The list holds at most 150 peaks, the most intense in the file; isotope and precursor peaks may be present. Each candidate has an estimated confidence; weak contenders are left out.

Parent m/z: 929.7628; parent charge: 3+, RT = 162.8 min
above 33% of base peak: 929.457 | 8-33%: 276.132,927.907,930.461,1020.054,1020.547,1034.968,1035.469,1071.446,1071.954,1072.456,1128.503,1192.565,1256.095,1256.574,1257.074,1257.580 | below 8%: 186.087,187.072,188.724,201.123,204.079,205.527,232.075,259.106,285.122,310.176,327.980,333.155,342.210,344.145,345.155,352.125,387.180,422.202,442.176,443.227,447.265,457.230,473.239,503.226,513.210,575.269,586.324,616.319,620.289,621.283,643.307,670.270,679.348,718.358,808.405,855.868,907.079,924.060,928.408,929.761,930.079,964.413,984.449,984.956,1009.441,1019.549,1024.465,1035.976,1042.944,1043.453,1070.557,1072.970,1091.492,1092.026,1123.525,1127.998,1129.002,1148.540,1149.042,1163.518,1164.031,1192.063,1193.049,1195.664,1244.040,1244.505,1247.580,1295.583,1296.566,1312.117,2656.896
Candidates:
- FQGASN[+0.9840]LTLSETQNGDVSEETMGSRK [more likely than not, 70%]
- FQGASNLTLSETQNGDVSEETMGSRK isolated at M+1 [less likely, 25%]
The 1 Da shift has two readings: isotope or deamidation.
Taxon: Homo sapiens | Neutral mass: 2786.267 Da
Annotation for the first candidate: b2-NH3 259.106, b2 276.132, b3 333.155, y4 447.265, y6 679.348, y7 808.405, y17++ 927.907, y17++ M+1 928.408, parent+++ 929.761, y18++ 984.449, y9 1024.465, y19++ 1034.968, y19++ M+1 1035.469, y19++ M+2 1035.976, y20++ 1091.492, y10 1123.525, y21++ 1149.042, y22++ 1192.565, y24-H2O++ 1247.580, y24++ 1256.574, y24++ M+1 1257.074, y24++ M+2 1257.580, y12 1295.583, y25-NH3++ 1312.117

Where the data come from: Sample species: Homo sapiens. Experimental condition: material: cell lysate tryptic digest; method: 1D RP UHPLC-MS/MS, 600 min gradient. Digestion protease: trypsin. Fragmentation technique: HCD.